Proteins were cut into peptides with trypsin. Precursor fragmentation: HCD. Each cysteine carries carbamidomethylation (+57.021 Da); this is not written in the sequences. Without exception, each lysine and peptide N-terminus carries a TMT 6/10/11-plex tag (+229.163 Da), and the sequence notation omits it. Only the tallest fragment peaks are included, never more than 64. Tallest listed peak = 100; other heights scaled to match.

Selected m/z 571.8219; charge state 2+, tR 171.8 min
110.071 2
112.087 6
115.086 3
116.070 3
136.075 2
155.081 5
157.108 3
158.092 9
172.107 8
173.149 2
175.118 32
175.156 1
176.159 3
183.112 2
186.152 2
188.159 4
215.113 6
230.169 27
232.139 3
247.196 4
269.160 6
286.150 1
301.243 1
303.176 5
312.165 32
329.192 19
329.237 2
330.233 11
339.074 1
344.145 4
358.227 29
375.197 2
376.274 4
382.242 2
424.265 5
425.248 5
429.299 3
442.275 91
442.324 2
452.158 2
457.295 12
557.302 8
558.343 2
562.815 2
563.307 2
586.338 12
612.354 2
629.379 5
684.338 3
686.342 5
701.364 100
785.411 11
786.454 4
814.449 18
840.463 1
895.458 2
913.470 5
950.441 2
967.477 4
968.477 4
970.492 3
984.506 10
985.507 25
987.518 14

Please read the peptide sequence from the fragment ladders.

The precursor appears at m/z 571.8219 with charge 2+; its neutral mass is 1141.629 Da.

y ions read from the C-terminal end; the starting point is water plus a proton (19.018):
y1 175.118: +156.100 = R
y2 232.139: +57.021 = G
y3 329.192: +97.053 = P
y4 442.275: +113.083 = L/I
y5 557.302: +115.027 = D
y6 686.342: +129.040 = E
y7 785.411: +99.069 = V
The whole peptide (MH+) lies 357.23 above the last y ion, matching Q with the terminal +229.16

b ladder as read from the N-terminus, with a proton (1.007) as the base:
b1 358.227: +357.220 = Q with the terminal +229.16
b2 457.295: +99.068 = V
b3 586.338: +129.043 = E
b4 701.364: +115.026 = D
b5 814.449: +113.085 = L/I
Whole peptide (MH+, less water) minus the last b ion: 310.18 = an unread stretch

Peptide: QVEDLPGR | calculated mass: 1141.629 Da. Caveat: nothing in these steps tells L from I.

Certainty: high
Ion assignments: immonium R-NH3 = 112.087, int PG = 155.081, y1-H2O = 157.108, y1-NH3 = 158.092, y1 = 175.118, y2-NH3 = 215.113, intact tag = 230.169, y2 = 232.139, y3-NH3 = 312.165, y3 = 329.192, a1 = 330.233, int VED = 344.145, b1 = 358.227, y4-H2O = 424.265, y4-NH3 = 425.248, a2 = 429.299, y4 = 442.275, b2 = 457.295, y5 = 557.302, a3 = 558.343, precursor-H2O^2 = 562.815, precursor-NH3^2 = 563.307, b3 = 586.338, b4-NH3 = 684.338, y6 = 686.342, b4 = 701.364, y7 = 785.411, a5 = 786.454, b5 = 814.449